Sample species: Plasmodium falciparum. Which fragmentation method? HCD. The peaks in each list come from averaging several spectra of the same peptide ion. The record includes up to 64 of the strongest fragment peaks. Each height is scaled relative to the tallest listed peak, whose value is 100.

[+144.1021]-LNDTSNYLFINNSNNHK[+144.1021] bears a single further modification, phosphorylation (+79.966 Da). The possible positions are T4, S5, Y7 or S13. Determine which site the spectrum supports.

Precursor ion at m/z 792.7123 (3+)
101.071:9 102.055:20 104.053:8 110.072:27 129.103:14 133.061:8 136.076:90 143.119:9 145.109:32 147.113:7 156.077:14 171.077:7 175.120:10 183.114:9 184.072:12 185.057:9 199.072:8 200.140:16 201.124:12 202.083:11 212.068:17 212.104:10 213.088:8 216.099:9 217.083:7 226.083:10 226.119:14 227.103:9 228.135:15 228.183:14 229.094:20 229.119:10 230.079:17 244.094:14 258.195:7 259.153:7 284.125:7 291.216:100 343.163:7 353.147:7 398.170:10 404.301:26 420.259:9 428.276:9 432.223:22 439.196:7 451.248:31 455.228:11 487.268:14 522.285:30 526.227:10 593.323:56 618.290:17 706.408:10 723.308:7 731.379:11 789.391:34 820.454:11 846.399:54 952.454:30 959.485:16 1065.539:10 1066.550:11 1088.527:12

When tested against y7++ at 526.227, b7 at 952.454 and b8 at 1065.539, the placement at S13 holds and the placement at Y7 does not. On the basis of y7++ at 526.227, b6 at 789.391 and b7 at 952.454, the site that fits is S13, not S5. Putting the modification on S13 matches y7++ at 526.227, b6 at 789.391 and b7 at 952.454; putting it on T4 does not. The peptide is [+144.1021]-LNDTSNYLFINNS[+79.9663]NNHK[+144.1021]; the site is S13.

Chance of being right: 0.99
Explained peaks: y1 291.22, Imm-Y 136.08, b6 789.39, whole tag 145.11, b7 952.45, Imm-H 110.07, b3 487.27, y8-H3PO4 1066.55, y7++ 526.23, b8 1065.54, y2 428.28, b1 258.20